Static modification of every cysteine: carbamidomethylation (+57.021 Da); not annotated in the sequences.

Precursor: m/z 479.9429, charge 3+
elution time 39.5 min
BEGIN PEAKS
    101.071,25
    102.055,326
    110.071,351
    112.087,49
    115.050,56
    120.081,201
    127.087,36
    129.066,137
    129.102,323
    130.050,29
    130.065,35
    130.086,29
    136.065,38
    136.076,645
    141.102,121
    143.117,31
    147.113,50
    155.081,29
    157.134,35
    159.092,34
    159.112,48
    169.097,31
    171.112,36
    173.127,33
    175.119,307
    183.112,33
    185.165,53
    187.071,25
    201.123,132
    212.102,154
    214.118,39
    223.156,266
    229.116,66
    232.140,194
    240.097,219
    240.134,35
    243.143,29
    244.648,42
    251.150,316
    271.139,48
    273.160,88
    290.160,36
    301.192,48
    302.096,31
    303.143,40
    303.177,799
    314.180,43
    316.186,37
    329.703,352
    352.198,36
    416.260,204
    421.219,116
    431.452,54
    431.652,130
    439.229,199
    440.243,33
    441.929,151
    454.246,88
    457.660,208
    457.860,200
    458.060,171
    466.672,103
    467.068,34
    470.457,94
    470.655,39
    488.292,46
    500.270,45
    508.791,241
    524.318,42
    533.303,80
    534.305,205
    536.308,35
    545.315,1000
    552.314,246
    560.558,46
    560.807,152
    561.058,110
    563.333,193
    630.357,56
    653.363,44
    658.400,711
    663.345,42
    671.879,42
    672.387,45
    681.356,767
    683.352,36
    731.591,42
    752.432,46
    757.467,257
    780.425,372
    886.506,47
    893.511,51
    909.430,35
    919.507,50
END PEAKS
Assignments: y1 +R 175.119, y2 +G 232.140, y3 +A 303.177, y4 +K(+114.04) 545.315, y4++ 273.160, y5 +I 658.400, y5++ 329.703, y6 +V 757.467, y7 +E 886.506, b2 +HI 251.150, b3 +T 352.198, b4 +S 439.229, b5 +L 552.314, b6 +E 681.356, b7 +V 780.425, b8 +I 893.511, b4-H2O 421.219, b5-H2O 534.305, b6-H2O 663.345, a2 223.156, a5 524.318, a6 653.363, a7 752.432, internal AG-CO 101.071, internal AG 129.066, internal SL-CO 173.127, internal SL-H2O 183.112, internal SL 201.123, internal EV 229.116, internal K(+114.04)A 314.180, immonium E 102.055, immonium H 110.071, immonium R-NH3 112.087
Rank 1: HITSLEVIK(+114.04)AGR
Est. probability: 99%
Molecular formula: C62H108N20O19 | Calculated monoisotopic mass: 1436.8100 Da | Matched intensity: 59% | Bond coverage: 10 of 11 | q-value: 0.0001 | Source protein: Platelet factor 4 (Pf4, Q9Z126) | Observed mass: 1436.807 Da | Order not shown by the fragments: H1-I2

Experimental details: The sample analysed here came from Mus musculus. Conditions of this sample: material: macrophages; treatment: vehicle (PBS); extract: K-ε-GG ubiquitin remnant peptide enrichment. Digestion protease: trypsin. Setup: Q Exactive, HCD.